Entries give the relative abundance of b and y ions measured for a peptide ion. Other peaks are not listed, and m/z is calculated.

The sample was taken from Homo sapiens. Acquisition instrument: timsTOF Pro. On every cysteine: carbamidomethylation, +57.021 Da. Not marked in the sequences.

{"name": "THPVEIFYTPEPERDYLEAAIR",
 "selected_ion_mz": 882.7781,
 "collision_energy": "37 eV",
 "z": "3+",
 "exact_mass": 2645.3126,
 "masses": [239.114, 672.404, 677.362, 830.420, 985.486, 987.493, 1042.028, 1044.507, 1106.550, 1204.610],
 "heights": [100, 61, 69, 82, 64, 81, 72, 87, 56, 92],
 "annotation": ["b2", "y6", "b6", "y14 2+", "y16 2+", "b8", "y17 2+", "b17 2+", "y18 2+", "y20 2+"]}

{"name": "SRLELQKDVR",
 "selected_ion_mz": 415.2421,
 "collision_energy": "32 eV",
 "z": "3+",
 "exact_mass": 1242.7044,
 "masses": [244.140, 274.187, 357.224, 389.214, 444.251, 486.267, 517.309, 599.351, 645.368, 727.410],
 "heights": [90, 65, 69, 76, 74, 100, 61, 39, 57, 30],
 "annotation": ["b2", "y2", "b3", "y3", "y7 2+", "b4", "y4", "b5", "y5", "b6"]}

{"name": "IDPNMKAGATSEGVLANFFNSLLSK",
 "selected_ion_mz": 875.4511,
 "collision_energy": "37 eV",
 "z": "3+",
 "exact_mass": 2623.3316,
 "masses": [347.229, 535.287, 547.345, 570.806, 571.254, 627.348, 636.798, 661.388, 686.332, 699.349, 742.874, 769.914, 770.387, 778.393, 808.456, 835.414, 898.445, 908.949, 955.525, 982.483, 1039.504, 1069.568, 1086.525, 1140.605, 1196.104, 1215.567, 1253.689, 1352.757, 1371.657],
 "heights": [60, 77, 53, 87, 77, 100, 68, 36, 83, 27, 48, 37, 39, 38, 31, 69, 31, 39, 38, 62, 54, 65, 33, 54, 84, 52, 39, 43, 53],
 "annotation": ["y3", "y9 2+", "y5", "y10 2+", "b5", "y11 2+", "b13 2+", "y6", "b14 2+", "b6", "b15 2+", "y14 2+", "b7", "b16 2+", "y7", "b17 2+", "b9", "b18 2+", "y8", "b19 2+", "b20 2+", "y9", "b11", "y10", "b23 2+", "b12", "y11", "y12", "b14"]}

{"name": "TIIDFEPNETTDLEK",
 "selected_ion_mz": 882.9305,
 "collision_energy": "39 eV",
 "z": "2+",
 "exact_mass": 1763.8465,
 "masses": [215.139, 276.155, 328.223, 443.250, 590.318, 706.362, 719.361, 835.404, 949.447, 1046.500, 1175.543, 1437.638, 1550.722],
 "heights": [29, 100, 71, 58, 69, 55, 73, 9, 57, 96, 76, 49, 35],
 "annotation": ["b2", "y2", "b3", "b4", "b5", "y6", "b6", "y7", "y8", "y9", "y10", "y12", "y13"]}

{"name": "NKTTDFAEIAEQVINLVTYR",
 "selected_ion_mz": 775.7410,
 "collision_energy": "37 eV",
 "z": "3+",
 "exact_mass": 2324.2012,
 "masses": [243.145, 338.182, 389.690, 439.230, 445.241, 454.211, 489.293, 510.753, 538.298, 546.272, 553.322, 560.267, 610.793, 651.382, 653.362, 674.823, 707.336, 724.357, 765.425, 778.373, 780.899, 878.509, 894.462, 907.416, 977.578, 994.520, 1020.500, 1091.537, 1105.636, 1220.579, 1234.679, 1305.716],
 "heights": [83, 100, 60, 39, 74, 69, 67, 76, 91, 83, 76, 41, 80, 42, 50, 82, 39, 94, 70, 86, 7, 43, 65, 48, 61, 35, 76, 35, 29, 52, 31, 28],
 "annotation": ["b2", "y2", "b7 2+", "y3", "b4", "b8 2+", "y8 2+", "b9 2+", "y4", "b10 2+", "y9 2+", "b5", "b11 2+", "y5", "y11 2+", "b12 2+", "b6", "b13 2+", "y6", "b7", "b14 2+", "y7", "b16 2+", "b8", "y8", "b18 2+", "b9", "b10", "y9", "b11", "y10", "y11"]}

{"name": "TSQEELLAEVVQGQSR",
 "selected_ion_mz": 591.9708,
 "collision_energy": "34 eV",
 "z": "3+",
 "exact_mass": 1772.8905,
 "masses": [446.188, 447.231, 575.231, 575.290, 674.358, 688.315, 729.383, 773.426, 801.399, 872.436, 902.469, 1001.479, 1199.674],
 "heights": [35, 23, 14, 80, 100, 24, 27, 35, 31, 37, 31, 11, 47],
 "annotation": ["b4", "y4", "b5", "y5", "y6", "b6", "y13 2+", "y7", "b7", "b8", "y8", "b9", "y11"]}

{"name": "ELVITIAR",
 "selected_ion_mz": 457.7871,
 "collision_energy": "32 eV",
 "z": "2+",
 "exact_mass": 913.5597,
 "masses": [246.156, 359.240, 460.288, 573.372, 672.440],
 "heights": [21, 40, 70, 49, 100],
 "annotation": ["y2", "y3", "y4", "y5", "y6"]}

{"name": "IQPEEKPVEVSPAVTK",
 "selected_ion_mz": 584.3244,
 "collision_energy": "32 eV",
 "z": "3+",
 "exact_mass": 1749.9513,
 "masses": [515.319, 577.843, 602.351, 642.364, 755.412, 802.930, 830.462, 929.530, 1026.583, 1154.678, 1604.853],
 "heights": [50, 100, 61, 66, 76, 76, 17, 40, 55, 14, 6],
 "annotation": ["y5", "y11 2+", "y6", "y12 2+", "y14 2+", "b15 2+", "y8", "y9", "y10", "y11", "b15"]}

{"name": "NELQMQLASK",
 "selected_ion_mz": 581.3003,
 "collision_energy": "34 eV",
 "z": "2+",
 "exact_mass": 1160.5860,
 "masses": [234.145, 418.266, 485.235, 546.325, 616.276, 677.365, 805.424, 918.508],
 "heights": [53, 51, 82, 57, 52, 56, 73, 100],
 "annotation": ["y2", "y4", "b4", "y5", "b5", "y6", "y7", "y8"]}

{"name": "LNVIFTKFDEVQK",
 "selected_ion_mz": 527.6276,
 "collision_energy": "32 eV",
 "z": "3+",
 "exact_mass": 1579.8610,
 "masses": [228.134, 374.240, 447.240, 497.764, 503.282, 571.298, 618.309, 677.374, 734.396, 765.378, 893.473, 994.520, 1141.589, 1254.673],
 "heights": [88, 88, 78, 69, 10, 100, 53, 36, 56, 24, 58, 38, 91, 62],
 "annotation": ["b2", "y3", "y7 2+", "y8 2+", "y4", "y9 2+", "y5", "y11 2+", "y12 2+", "y6", "y7", "y8", "y9", "y10"]}

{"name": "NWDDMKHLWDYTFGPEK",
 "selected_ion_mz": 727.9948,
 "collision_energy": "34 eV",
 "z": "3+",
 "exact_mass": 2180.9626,
 "masses": [430.230, 577.298, 678.346, 696.833, 790.319, 841.409, 883.914, 927.378, 941.427, 956.436, 1034.467, 1040.462, 1142.515, 1255.599],
 "heights": [33, 48, 56, 70, 41, 60, 100, 39, 64, 32, 54, 44, 42, 20],
 "annotation": ["y4", "y5", "y6", "y11 2+", "b6", "y7", "y14 2+", "b7", "y15 2+", "y8", "y16 2+", "b8", "y9", "y10"]}

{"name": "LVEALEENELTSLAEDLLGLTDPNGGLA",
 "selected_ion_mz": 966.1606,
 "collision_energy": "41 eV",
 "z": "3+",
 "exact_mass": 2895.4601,
 "masses": [342.202, 413.239, 526.324, 528.278, 655.366, 784.409, 857.436, 898.452, 914.458, 1027.494, 1027.542, 1241.626],
 "heights": [73, 93, 23, 73, 42, 35, 39, 61, 71, 43, 100, 76],
 "annotation": ["b3", "b4", "b5", "y6", "b6", "b7", "y9", "b8", "y10", "b9", "y11", "b11"]}

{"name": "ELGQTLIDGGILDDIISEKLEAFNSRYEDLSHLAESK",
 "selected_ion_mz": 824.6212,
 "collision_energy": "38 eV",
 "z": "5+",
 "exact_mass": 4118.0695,
 "masses": [300.155, 342.687, 363.187, 434.225, 529.262, 547.309, 642.346, 684.367, 755.430, 767.878, 771.400, 870.457, 884.484, 898.434, 984.500, 998.474, 1055.016, 1183.585, 1210.668, 1291.616, 1455.212, 1553.806],
 "heights": [52, 91, 65, 50, 58, 39, 59, 42, 50, 75, 78, 100, 28, 38, 82, 50, 47, 97, 7, 7, 46, 40],
 "annotation": ["b3", "y6 2+", "y3", "y4", "b5", "y5", "b6", "y6", "b7", "y13 2+", "y7", "b8", "y8", "y15 2+", "b10", "y17 2+", "y18 2+", "y20 2+", "b12", "y11", "y25 2+", "b15"]}